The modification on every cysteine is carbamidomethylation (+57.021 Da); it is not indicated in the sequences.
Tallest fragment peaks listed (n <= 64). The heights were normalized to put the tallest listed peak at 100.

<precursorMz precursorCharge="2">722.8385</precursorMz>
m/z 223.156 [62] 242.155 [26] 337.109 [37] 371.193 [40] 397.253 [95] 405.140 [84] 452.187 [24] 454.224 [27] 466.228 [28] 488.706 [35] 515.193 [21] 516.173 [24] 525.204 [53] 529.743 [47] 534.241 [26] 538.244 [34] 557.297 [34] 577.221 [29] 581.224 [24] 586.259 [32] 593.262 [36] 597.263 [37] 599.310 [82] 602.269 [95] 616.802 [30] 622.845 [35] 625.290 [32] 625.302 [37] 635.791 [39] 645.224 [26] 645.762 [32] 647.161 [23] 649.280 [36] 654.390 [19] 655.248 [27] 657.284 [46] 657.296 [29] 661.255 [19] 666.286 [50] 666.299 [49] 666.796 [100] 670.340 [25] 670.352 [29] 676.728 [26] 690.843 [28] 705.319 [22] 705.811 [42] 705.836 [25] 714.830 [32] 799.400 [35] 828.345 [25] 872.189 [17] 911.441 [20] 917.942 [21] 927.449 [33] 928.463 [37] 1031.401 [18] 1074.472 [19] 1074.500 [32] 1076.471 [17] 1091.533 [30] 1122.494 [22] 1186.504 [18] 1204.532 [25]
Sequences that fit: {"IQEM[+15.9949]QEASDHLK": 0.99}
Mass error: -2.7 ppm
Explained intensity: 29%
Cleavages seen: 8 of 11
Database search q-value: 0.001
Organism: Homo sapiens
Assigned peaks:
397.253 y3+
599.310 y5+
670.352 y6+
799.400 y7+
927.449 y8+
1074.500 y9+
602.269 y10++
666.299 y11++
371.193 b3+
1186.504 y10-NH3+
593.262 y10-H2O++
657.296 y11-H2O++
828.345 b7-H2O+
1031.401 b9-NH3+
690.843 precursor-CH4SO++

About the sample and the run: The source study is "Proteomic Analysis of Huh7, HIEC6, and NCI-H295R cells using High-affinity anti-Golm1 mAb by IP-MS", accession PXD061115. Material from Homo sapiens was analysed. Recorded for this sample: strain: NCI-H295R; treatment: control IgG pull-down; extract: immunoprecipitation. Protease used: trypsin. The instrument used was Bruker Daltonics timsTOF series.